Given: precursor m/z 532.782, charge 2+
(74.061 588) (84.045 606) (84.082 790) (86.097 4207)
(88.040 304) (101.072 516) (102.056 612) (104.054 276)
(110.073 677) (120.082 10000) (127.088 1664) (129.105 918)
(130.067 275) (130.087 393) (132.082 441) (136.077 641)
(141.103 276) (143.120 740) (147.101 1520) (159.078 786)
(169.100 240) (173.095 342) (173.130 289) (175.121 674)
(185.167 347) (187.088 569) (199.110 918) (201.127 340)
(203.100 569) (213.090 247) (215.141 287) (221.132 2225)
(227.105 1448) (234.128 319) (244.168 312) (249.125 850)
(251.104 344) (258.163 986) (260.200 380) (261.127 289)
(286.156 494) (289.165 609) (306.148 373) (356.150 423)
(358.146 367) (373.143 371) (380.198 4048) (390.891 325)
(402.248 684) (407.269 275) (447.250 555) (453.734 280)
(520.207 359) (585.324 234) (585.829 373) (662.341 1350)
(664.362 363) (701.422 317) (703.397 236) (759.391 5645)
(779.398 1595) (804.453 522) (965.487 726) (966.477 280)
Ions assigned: 260.20 y2 +LK, 407.27 y3 +F, 664.36 y5 +QE, 779.40 y6 +D, 965.49 y7 +W, 286.16 b2 +VW, 129.11 y1-H2O, 130.09 y1-NH3, 258.16 a2, 520.21 internal-DQEF, 84.05 E-H2O immonium, 84.08 K-NH3 immonium, 86.10 L/I immonium, 88.04 D immonium, 101.07 Q immonium, 102.06 E immonium, 120.08 F immonium
Shortlist:
  VWDQEFLK (60%)
  anything else (40%)
Observed mass: 1063.549 Da

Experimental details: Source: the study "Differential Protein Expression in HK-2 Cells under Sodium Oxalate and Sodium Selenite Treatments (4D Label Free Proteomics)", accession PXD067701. The specimen is from Homo sapiens. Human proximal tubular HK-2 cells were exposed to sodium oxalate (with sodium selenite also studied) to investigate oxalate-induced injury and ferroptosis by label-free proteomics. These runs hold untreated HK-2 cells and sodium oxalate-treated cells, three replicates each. Recorded for this sample: strain: HK-2; material: cells. Protease: trypsin. Spectra from Q Exactive, fragmentation method HCD.